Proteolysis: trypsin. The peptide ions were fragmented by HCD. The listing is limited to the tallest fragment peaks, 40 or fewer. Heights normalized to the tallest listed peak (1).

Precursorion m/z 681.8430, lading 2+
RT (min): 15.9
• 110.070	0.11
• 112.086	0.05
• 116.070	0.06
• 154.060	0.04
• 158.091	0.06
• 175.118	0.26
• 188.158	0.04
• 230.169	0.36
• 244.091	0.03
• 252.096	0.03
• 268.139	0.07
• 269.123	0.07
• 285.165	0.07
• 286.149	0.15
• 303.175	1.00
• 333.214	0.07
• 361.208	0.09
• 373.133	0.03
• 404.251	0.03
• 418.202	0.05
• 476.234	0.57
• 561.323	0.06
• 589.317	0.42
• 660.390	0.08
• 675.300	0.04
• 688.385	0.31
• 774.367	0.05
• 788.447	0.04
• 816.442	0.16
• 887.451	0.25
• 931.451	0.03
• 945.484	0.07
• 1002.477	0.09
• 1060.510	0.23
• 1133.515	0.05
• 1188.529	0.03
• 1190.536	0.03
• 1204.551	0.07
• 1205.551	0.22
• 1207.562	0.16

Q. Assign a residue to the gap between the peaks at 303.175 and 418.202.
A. Observed 115.027, residue mass 115.027, matched to aspartate (D).

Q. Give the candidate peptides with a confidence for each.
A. (tmt)-MDLVQEDQR (almost certain, 99%)

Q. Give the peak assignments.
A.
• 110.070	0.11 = unknown
• 112.086	0.05 = R-17 immonium
• 116.070	0.06 = unknown
• 154.060	0.04 = unknown
• 158.091	0.06 = y1-17
• 175.118	0.26 = y1
• 188.158	0.04 = unknown
• 230.169	0.36 = intact tag
• 244.091	0.03 = internal-DQ
• 252.096	0.03 = unknown
• 268.139	0.07 = unknown
• 269.123	0.07 = unknown
• 285.165	0.07 = y2-18
• 286.149	0.15 = y2-17
• 303.175	1.00 = y2
• 333.214	0.07 = a1
• 361.208	0.09 = b1
• 373.133	0.03 = internal-QED
• 404.251	0.03 = unknown
• 418.202	0.05 = y3
• 476.234	0.57 = b2
• 561.323	0.06 = a3
• 589.317	0.42 = b3
• 660.390	0.08 = a4
• 675.300	0.04 = y5
• 688.385	0.31 = b4
• 774.367	0.05 = y6
• 788.447	0.04 = a5
• 816.442	0.16 = b5
• 887.451	0.25 = y7
• 931.451	0.03 = unknown
• 945.484	0.07 = b6
• 1002.477	0.09 = y8
• 1060.510	0.23 = b7
• 1133.515	0.05 = unknown
• 1188.529	0.03 = unknown
• 1190.536	0.03 = unknown
• 1204.551	0.07 = unknown
• 1205.551	0.22 = unknown
• 1207.562	0.16 = unknown

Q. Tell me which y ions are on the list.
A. y1, y2, y3, y5, y6, y7 and y8.

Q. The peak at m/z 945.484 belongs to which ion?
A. m/z: 945.484 | Ion: b6 | Description: the first 6 residues (MDLVQE), charge 1+